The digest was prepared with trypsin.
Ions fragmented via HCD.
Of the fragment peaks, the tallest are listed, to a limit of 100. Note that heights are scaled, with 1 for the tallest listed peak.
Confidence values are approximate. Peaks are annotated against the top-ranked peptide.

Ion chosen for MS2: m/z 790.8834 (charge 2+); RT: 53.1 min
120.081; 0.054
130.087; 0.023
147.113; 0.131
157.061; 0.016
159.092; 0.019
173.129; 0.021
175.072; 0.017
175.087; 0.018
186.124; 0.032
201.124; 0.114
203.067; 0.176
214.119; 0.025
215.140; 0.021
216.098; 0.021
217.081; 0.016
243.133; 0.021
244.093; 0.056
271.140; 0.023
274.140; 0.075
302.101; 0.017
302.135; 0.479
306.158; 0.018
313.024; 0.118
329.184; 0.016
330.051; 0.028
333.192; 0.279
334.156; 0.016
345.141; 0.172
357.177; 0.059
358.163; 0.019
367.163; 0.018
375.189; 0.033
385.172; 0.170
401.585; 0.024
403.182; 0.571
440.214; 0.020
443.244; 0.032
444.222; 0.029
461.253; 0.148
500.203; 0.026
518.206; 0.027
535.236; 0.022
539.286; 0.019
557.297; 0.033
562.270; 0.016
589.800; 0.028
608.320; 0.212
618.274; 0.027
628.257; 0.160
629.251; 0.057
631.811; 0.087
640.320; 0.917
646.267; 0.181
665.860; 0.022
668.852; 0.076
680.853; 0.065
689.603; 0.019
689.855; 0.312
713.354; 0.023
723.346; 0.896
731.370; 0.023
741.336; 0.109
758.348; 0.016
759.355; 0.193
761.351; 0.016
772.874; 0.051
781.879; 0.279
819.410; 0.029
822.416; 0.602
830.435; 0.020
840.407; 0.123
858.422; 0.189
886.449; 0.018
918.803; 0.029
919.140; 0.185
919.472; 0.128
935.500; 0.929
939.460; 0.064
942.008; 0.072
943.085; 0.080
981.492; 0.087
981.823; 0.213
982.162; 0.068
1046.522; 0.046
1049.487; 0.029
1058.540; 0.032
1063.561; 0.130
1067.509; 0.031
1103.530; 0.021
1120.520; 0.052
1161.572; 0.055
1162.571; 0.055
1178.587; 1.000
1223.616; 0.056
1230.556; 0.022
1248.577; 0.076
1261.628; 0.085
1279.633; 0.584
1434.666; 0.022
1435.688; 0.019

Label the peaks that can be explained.
y1	147.113
y2	333.192
y3	461.253
y4	608.320
y5	723.346
y6	822.416
y7	935.500
y8	1063.561
y9	1178.587
y9++	589.800
y10	1279.633
y10++	640.320
y11++	689.855
b2	203.067
b3	302.135
b4	403.182
b5	518.206
b6	646.267
b7	759.355
b8	858.422
b10	1120.520
b11	1248.577
b12	1434.666
y1-NH3	130.087
y3-H2O	443.244
y3-NH3	444.222
y10-H2O	1261.628
y10-NH3++	631.811
y11-H2O++	680.853
b4-H2O	385.172
b5-H2O	500.203
b6-H2O	628.257
b7-H2O	741.336
b8-H2O	840.407
b11-H2O	1230.556
a2	175.072
a3	274.140
a4	375.189
a6	618.274
prec-H2O++	781.879
int VT-CO	173.129
int VT	201.124
int N(+0.98)Q-CO	216.098
int TN(+0.98)	217.081
int N(+0.98)Q	244.093
int TN(+0.98)Q	345.141
int N(+0.98)QL	357.177
immonium F	120.081
immonium W	159.092

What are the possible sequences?
  SDVTN(+0.98)QLVDFQWK (confident)

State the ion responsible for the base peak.
m/z 1178.587 is labelled y9, which refers to the last 9 residues (NQLVDFQWK), charge 1+.

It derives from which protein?
COMM domain-containing protein 6 (COMMD6, Q7Z4G1), residues 13 to 25.

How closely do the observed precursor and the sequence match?
The calculated m/z is 790.8832, so the error is +0.3 ppm.